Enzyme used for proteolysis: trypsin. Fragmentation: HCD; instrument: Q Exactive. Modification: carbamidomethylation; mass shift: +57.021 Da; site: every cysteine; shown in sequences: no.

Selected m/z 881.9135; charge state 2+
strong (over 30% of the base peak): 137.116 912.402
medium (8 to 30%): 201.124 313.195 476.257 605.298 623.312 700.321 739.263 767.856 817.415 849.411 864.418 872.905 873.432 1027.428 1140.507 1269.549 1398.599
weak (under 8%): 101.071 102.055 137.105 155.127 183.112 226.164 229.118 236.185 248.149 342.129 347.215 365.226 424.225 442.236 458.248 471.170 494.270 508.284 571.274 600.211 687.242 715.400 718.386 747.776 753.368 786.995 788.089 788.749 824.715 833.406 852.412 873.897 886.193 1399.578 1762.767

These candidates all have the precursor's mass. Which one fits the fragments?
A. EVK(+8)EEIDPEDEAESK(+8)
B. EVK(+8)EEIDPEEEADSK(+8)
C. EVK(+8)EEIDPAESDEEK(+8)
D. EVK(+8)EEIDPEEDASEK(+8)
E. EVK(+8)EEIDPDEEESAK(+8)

The answer is E. Matched ions (b and y): 13 for A, 11 for B, 11 for C, 12 for D and 16 for E.

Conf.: almost certain
Identified fragments: 137.116 y1-H2O, 912.402 y8, 1027.428 y9, 201.124 a2, 767.856 y13^2, 1140.507 y10, 476.257 b4-H2O, 1398.599 y12, 1269.549 y11, 623.312 b5, 313.195 y3, 700.321 y6, 872.905 precursor-H2O^2, 605.298 b5-H2O, 155.127 y1, 494.270 b4, 442.236 y4, 571.274 y5, 229.118 b2, 833.406 b7-H2O, 226.164 y2, 600.211 internal-PDEEE, 342.129 internal-PDE, 236.185 internal-VK(+8), 508.284 internal-K(+8)EEI, 718.386 b6-H2O, 687.242 internal-PDEEES, 102.055 a1, 471.170 internal-PDEE, 347.215 b3-H2O, 424.225 y4-H2O, 365.226 b3